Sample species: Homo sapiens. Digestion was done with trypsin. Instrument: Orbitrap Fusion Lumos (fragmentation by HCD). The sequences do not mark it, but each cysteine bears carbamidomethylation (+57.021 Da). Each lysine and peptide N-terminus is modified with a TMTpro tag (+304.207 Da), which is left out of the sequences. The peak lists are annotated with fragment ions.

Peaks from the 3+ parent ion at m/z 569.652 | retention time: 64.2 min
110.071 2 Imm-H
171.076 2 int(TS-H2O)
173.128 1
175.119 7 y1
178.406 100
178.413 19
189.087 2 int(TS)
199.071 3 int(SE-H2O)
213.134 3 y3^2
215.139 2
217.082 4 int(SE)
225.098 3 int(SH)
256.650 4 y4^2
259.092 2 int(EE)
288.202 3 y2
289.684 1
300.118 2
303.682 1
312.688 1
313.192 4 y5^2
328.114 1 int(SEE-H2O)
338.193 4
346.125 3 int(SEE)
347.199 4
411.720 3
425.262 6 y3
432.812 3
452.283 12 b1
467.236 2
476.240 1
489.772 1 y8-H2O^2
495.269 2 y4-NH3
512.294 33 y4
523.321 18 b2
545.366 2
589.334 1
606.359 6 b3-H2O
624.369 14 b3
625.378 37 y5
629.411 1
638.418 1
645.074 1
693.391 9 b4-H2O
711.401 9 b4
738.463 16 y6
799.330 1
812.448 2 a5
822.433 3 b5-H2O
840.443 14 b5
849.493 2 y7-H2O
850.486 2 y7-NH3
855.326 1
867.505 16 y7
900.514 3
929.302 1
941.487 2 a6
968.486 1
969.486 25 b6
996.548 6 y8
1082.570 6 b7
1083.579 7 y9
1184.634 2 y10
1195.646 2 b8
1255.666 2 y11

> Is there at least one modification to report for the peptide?
The answer is no.

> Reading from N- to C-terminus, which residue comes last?
The residue is arginine (R).

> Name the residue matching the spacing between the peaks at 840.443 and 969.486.
gap=129.043; residue=glutamate (E); residue mass=129.043

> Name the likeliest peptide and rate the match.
{"FATSEELLSHLR": 0.99}